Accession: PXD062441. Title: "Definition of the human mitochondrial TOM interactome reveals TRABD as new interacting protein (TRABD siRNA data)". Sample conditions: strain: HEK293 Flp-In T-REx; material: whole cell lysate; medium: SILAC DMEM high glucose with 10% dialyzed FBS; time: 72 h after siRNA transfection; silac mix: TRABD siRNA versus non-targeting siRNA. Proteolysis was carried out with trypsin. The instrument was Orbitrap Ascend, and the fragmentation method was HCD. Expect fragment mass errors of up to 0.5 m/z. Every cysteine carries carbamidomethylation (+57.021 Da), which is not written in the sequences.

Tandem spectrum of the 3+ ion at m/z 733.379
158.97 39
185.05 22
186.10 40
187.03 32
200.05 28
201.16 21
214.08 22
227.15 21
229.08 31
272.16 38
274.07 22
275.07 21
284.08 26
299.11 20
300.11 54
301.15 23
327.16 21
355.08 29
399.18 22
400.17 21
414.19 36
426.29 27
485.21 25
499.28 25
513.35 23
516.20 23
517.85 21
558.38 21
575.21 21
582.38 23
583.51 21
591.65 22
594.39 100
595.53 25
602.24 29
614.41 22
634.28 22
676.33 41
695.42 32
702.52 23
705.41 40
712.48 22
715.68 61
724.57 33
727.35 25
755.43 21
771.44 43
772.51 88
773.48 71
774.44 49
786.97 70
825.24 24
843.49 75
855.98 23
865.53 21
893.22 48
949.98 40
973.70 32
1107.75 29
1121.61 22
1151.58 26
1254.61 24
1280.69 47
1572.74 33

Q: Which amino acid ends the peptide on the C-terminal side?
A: K (lysine).

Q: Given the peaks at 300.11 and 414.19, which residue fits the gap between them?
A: The gap equals 114.08 and corresponds to asparagine (N), which has a residue mass of 114.04.

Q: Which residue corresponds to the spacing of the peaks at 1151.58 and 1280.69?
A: Delta = 129.11; match: glutamate (E) (residue mass 129.04).

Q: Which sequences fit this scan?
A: IWNVIYEENCFK[Label:13C(6)15N(2)]PQTIK[Label:13C(6)15N(2)]
ID confidence: 99%
Alternative assignments: none in contention

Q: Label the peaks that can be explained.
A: y3++ (185.05); y5 (594.39); y9 (1151.58); y10 (1280.69); y11++ (705.41); y12 (1572.74); y12++ (786.97); y13++ (843.49); y14++ (893.22); y15++ (949.98); b2 (300.11); b3 (414.19); b4 (513.35); y6-H2O (712.48); b6-H2O (771.44); a2 (272.16); precursor-H2O+++ (727.35); immonium W (158.97); y5 M+1 (595.53)